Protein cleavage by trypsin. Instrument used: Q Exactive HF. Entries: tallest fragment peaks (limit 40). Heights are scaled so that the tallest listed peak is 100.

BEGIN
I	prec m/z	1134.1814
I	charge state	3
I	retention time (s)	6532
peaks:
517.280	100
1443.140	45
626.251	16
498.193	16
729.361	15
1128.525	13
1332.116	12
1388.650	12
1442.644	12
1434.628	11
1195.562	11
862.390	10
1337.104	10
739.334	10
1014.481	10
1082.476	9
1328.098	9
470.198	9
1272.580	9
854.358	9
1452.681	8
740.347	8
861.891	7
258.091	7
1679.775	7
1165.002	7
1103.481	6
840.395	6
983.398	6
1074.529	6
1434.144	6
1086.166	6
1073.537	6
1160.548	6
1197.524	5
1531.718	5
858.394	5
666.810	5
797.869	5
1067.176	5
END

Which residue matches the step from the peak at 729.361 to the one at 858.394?
The distance between the peaks is 129.033, which fits the residue mass of glutamate (E), 129.043.

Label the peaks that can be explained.
517.280 [y4], 729.361 [y6], 858.394 [y7], 1073.537 [y9], 1531.718 [y13], 1103.481 [y18++], 498.193 [b5], 626.251 [b6], 739.334 [b7], 854.358 [b8], 983.398 [b9], 1082.476 [b10], 1195.562 [b11], 666.810 [b12++], 740.347 [b13++], 861.891 [b15++], 1442.644 [b25++], 840.395 [y7-H2O], 1328.098 [b23-NH3++], 1434.144 [b25-NH3++], 470.198 [a5], 1128.525 [p-NH3+++], 258.091 [PC[+57.0215] internal], 862.390 [b15++ isotope]

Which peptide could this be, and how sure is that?
SDSAHQIDEVLHFNEFSQNESKEPDPC[+57.0215]LK
Estimated confidence: 0.99

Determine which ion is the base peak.
It is y4 at m/z 517.280: the last 4 residues (PCLK), charge 1+.